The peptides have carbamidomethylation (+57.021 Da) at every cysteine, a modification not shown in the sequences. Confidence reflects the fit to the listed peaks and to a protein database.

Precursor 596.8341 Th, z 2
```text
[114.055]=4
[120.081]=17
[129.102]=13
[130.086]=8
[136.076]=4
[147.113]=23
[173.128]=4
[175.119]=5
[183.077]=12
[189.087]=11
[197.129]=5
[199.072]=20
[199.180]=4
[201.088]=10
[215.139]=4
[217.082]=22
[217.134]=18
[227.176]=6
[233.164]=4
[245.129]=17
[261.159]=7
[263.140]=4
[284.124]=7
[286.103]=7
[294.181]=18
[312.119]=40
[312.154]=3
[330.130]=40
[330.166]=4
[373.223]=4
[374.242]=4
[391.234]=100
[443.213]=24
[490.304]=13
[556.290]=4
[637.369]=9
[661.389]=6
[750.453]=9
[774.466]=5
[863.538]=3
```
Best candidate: [Acetyl]-ASELLFVPFK
How sure: secure
Mods: acetylation on the N-terminus
Chemical formula: C59H89N11O15
Calculated mass: 1191.6540 Da
Mass error: -0.3 ppm
Matched intensity: 91%
Cleavages seen: 9 of 9
Fragment matches: 114.055 = b1; 120.081 = imm F; 129.102 = y1-H2O; 130.086 = y1-NH3; 147.113 = y1; 183.077 = b2-H2O; 189.087 = SE-CO internal; 197.129 = VP internal; 199.072 = SE-H2O internal; 199.180 = LL-CO internal; 201.088 = b2; 217.082 = SE internal; 217.134 = PF-CO internal; 227.176 = LL internal; 233.164 = LF-CO internal; 245.129 = PF internal; 261.159 = LF internal; 294.181 = y2; 312.119 = b3-H2O; 312.154 = SEL-H2O internal; 330.130 = b3; 330.166 = SEL internal; 373.223 = y3-H2O; 374.242 = LLF internal; 391.234 = y3; 443.213 = b4; 490.304 = y4; 637.369 = y5; 750.453 = y6; 863.538 = y7

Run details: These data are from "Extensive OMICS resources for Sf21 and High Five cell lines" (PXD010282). The study's record names Spodoptera frugiperda and Trichoplusia ni. Conditions of this sample: strain: Sf21; material: cells; extract: tryptic peptides, high pH reversed-phase prefractionated; method: MaxQuant Andromeda peak list, HCD FTMS. The digest was prepared with trypsin. Charge deconvolution was applied to those fragments whose charge was readable.